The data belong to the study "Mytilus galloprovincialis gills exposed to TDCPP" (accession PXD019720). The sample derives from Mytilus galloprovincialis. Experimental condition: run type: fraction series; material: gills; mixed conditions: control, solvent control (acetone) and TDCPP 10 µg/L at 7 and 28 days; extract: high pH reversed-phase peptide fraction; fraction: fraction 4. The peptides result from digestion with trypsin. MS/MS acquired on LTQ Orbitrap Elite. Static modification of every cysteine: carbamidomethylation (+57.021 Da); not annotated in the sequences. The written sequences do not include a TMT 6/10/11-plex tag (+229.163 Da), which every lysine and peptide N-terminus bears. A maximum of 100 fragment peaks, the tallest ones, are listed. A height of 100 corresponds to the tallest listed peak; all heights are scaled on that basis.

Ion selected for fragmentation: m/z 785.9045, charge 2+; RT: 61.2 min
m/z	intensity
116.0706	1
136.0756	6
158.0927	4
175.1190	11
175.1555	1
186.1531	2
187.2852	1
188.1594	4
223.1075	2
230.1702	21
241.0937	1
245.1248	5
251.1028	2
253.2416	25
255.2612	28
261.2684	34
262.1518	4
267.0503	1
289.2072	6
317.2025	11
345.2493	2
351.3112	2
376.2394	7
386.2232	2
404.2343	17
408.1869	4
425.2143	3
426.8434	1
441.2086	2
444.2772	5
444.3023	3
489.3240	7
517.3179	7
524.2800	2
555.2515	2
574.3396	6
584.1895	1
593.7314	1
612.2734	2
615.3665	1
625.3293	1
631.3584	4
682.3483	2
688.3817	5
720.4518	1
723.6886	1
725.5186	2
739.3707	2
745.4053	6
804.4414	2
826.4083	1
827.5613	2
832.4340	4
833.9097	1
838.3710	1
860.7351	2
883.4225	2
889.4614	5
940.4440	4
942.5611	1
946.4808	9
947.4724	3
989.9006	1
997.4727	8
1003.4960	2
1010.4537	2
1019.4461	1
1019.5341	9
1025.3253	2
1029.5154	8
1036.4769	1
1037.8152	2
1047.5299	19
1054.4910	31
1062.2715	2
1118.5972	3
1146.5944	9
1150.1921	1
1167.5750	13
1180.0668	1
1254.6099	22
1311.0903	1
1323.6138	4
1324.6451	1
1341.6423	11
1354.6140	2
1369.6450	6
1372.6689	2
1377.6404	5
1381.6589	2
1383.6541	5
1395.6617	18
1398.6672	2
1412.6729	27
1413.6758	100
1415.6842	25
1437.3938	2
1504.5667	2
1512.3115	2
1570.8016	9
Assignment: SSIGGGGSGGTVYSR [0.99]
Elemental formula: C62[13C]4H108N19[15N]O24 | Share of listed intensity explained: 45% | From protein: Neurofilament medium polypeptide (Neurofilament 3) (MGAL_10B066059, A0A8B6BJC2) | Protein's organism: Mytilus galloprovincialis | Neutral mass: 1569.794 Da | Order not fixed by the main ion series: none
Fragment annotation:
imm(Y) 136.0756
y1-NH3 158.0927
y1 175.1190
intact tag 230.1702
y2-NH3 245.1248
y2 262.1518
a1 289.2072
b1 317.2025
a2 376.2394
b2-H2O 386.2232
b2 404.2343
y3-NH3 408.1869
y3 425.2143
a3 489.3240
b3 517.3179
y4 524.2800
b4 574.3396
y5 625.3293
b5 631.3584
y6 682.3483
b6 688.3817
y7 739.3707
b7 745.4053
a8 804.4414
y8 826.4083
b8 832.4340
y9 883.4225
b9 889.4614
y10 940.4440
b10 946.4808
y11 997.4727
a11 1019.5341
b11-H2O 1029.5154
y12-H2O 1036.4769
b11 1047.5299
y12 1054.4910
a12 1118.5972
b12 1146.5944
y13 1167.5750
y14 1254.6099
precursor 1570.8016